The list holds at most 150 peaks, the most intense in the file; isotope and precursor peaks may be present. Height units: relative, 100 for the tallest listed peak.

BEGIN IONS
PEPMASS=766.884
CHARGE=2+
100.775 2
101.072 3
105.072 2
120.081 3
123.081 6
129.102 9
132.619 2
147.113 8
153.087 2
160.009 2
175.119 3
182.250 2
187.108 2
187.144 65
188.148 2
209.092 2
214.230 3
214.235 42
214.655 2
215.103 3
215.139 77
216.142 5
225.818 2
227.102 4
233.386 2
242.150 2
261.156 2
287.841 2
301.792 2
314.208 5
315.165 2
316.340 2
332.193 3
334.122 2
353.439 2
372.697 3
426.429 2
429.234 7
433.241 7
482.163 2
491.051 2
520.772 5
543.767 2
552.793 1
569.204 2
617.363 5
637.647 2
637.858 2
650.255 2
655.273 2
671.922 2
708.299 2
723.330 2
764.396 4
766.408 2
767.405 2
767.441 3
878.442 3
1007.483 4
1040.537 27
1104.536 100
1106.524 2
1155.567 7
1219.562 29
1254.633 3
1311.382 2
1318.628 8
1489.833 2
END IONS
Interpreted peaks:
1104.54	y10
215.14	b2
187.14	a2
1219.56	y11
1040.54	y10-CH4SO
129.10	y1-H2O
147.11	y1
1318.63	y12
1155.57	y11-CH4SO
433.24	y4
429.23	b4
216.14	b2 iso1
314.21	b3
617.36	y6
764.40	y7
1007.48	y9
227.10	internal-PE
1254.63	y12-CH4SO
215.10	internal-VD
878.44	y8
332.19	y3
543.77	y10-H2O 2+
261.16	y2
187.11	internal-VD-CO
315.17	y3-NH3
188.15	a2 iso1
209.09	internal-PE-H2O
Possible peptides:
#1 TLVDPENM(+15.99)LATANK (99%)
Mods: oxidation on M8
Protein match: Serine/threonine-protein phosphatase 4 regulatory subunit 3A (PPP4R3A, Q6IN85)

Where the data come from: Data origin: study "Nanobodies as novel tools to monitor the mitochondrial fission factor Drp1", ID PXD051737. Sample organism: Homo sapiens. Proteolysis was carried out with trypsin. Data acquired on Q Exactive HF. The software merged each recognised isotope cluster into one peak at charge 1.